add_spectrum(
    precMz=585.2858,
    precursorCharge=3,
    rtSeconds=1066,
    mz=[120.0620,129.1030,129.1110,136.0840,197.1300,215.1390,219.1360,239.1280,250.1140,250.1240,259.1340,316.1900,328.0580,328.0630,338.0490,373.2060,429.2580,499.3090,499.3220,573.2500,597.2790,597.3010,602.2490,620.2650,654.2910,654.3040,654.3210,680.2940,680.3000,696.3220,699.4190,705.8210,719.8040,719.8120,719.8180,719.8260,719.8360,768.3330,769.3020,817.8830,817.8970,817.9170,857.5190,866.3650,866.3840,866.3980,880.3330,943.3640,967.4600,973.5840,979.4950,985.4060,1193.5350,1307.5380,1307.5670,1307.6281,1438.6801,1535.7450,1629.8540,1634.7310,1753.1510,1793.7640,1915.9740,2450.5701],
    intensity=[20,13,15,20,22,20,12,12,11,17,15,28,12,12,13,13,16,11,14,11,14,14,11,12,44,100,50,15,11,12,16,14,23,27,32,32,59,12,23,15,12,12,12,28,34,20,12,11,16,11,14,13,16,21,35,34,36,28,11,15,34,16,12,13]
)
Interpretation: NYQHHWIVDNMPVT
Confidence: 90%
Modified residues: none | Precursor error: +17.9 ppm | Explained intensity: 27% | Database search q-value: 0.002 | Observed mass: 1752.836 Da
What each peak is: b10 2+ 654.30; b10 1307.57; b11 2+ 719.82; y3 316.19; b6 866.37; b9 1193.54; b13 1634.73; b13 2+ 817.88; b5 680.29; b9 2+ 597.28; y10-H2O 2+ 597.30; y2 219.14; b12 2+ 768.33; a2 250.11

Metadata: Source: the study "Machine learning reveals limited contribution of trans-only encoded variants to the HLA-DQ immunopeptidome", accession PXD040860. This one is from Homo sapiens. Sample details: run type: fraction series; strain: IHW09004; material: HLA-homozygous B lymphoblastoid cells; medium: RPMI with 15% fetal bovine serum and sodium pyruvate; extract: HLA-DQ-bound peptides (SPVL3 antibody affinity eluate); fraction: RP-HPLC fraction 21. Undigested sample; no protease applied. Tandem mass spectra were obtained on TripleTOF 5600.